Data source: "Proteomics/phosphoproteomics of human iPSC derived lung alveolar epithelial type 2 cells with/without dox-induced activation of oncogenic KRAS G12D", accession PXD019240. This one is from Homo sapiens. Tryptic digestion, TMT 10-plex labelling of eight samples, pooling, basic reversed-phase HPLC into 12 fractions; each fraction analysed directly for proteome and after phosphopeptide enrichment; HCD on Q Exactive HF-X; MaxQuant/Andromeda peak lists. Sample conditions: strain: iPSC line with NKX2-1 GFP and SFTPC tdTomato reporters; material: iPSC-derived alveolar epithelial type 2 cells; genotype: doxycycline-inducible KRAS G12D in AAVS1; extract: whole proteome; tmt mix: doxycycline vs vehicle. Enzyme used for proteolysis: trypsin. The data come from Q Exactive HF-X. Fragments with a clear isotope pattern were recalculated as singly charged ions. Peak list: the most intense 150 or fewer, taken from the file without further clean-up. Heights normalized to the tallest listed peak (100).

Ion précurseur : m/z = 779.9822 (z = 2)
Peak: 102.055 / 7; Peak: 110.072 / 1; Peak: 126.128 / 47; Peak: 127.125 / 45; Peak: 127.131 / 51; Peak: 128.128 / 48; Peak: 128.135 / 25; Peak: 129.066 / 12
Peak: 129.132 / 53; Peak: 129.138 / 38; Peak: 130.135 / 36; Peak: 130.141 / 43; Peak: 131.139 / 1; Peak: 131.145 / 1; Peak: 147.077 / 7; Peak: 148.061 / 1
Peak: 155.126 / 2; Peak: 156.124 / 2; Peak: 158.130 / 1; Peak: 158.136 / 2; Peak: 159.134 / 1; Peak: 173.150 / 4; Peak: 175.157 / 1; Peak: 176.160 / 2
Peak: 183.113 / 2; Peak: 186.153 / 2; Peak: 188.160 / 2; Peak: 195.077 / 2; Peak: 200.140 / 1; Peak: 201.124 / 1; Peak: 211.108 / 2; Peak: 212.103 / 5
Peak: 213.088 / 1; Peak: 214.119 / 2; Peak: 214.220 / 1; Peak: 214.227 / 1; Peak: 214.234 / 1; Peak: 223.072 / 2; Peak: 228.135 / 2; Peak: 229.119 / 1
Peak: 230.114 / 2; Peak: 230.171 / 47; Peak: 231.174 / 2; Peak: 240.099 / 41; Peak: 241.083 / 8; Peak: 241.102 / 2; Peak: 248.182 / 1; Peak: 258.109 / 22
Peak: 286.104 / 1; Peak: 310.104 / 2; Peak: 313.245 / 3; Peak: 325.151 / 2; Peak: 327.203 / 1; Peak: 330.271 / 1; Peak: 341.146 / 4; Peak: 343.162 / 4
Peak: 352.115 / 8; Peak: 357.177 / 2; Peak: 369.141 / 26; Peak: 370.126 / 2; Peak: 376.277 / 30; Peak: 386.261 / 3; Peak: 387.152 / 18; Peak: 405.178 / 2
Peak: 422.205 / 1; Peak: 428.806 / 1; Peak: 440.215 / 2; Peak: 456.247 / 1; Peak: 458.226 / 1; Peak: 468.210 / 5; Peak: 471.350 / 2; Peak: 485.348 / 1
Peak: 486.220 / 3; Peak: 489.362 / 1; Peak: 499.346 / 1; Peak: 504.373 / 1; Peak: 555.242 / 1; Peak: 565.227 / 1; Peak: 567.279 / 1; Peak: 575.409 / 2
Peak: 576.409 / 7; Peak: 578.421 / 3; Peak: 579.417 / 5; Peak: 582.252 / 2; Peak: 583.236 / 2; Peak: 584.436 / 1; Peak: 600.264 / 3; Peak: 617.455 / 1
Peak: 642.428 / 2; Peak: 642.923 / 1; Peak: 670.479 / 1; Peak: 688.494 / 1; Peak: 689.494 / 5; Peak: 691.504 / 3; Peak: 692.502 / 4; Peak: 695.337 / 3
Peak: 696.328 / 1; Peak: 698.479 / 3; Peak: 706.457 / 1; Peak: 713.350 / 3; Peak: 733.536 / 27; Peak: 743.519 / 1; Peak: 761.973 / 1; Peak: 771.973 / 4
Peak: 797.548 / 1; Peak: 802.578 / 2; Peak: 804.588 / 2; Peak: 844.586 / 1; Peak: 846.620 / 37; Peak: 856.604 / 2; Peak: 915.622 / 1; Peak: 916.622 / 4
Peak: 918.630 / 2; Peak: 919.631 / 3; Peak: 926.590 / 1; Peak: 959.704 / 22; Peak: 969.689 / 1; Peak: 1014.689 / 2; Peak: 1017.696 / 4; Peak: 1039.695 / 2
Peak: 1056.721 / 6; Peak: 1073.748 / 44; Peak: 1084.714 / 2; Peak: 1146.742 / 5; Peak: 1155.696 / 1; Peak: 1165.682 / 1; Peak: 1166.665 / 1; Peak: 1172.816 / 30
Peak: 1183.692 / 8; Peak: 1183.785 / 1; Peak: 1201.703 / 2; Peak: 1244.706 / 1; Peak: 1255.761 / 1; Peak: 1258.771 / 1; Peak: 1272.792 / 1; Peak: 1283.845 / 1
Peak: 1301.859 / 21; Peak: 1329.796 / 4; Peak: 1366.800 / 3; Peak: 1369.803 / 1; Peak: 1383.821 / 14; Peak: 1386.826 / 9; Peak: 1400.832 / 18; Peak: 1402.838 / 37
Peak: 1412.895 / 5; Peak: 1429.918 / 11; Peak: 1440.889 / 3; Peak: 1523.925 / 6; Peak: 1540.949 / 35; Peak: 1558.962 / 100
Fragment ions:
376.28,y1
733.54,y2
846.62,y3
959.70,y4
1073.75,y5
1172.82,y6
1301.86,y7
1429.92,y8
258.11,b2
387.15,b3
486.22,b4
600.26,b5
713.35,b6
1183.69,b8
1056.72,y5-NH3
1283.85,y7-H2O
642.43,y7-H2O++
1412.90,y8-NH3
706.46,y8-H2O++
240.10,b2-H2O
241.08,b2-NH3
369.14,b3-H2O
370.13,b3-NH3
468.21,b4-H2O
582.25,b5-H2O
583.24,b5-NH3
695.34,b6-H2O
696.33,b6-NH3
1165.68,b8-H2O
1166.67,b8-NH3
102.06,a1
230.11,a2
458.23,a4
1155.70,a8
1558.96,parent
200.14,int(NI-CO)
201.12,int(EV-CO)
211.11,int(EV-H2O)
214.12,int(VN)
228.14,int(NI)
229.12,int(EV)
325.15,int(EVN-H2O)
327.20,int(VNI)
343.16,int(EVN)
357.18,int(QEV)
456.25,int(EVNI)
471.35,int(LK[+229.1629])
584.44,int(ILK[+229.1629])
698.48,int(NILK[+229.1629])
230.17,cleaved tag
126.13,tag reporter
127.13,tag reporter
127.13,tag reporter
128.13,tag reporter
128.14,tag reporter
129.13,tag reporter
129.14,tag reporter
130.14,tag reporter
130.14,tag reporter
131.14,tag reporter
131.15,tag reporter
231.17,cleaved tag M+1
241.10,b2-H2O M+1
Proposed peptide: EQEVNILK[+229.1629]K[+229.1629] (prob. 99%)
Molecular formula: C64[13C]8H125N15[15N]2O20
Monoisotopic mass: 1557.9496 Da
Mass error: +0.2 ppm
Explained intensity: 76%
Bond coverage: 8 of 8
Species: Homo sapiens
Precursor neutral mass: 1557.950 Da
Stretches of unproven order: none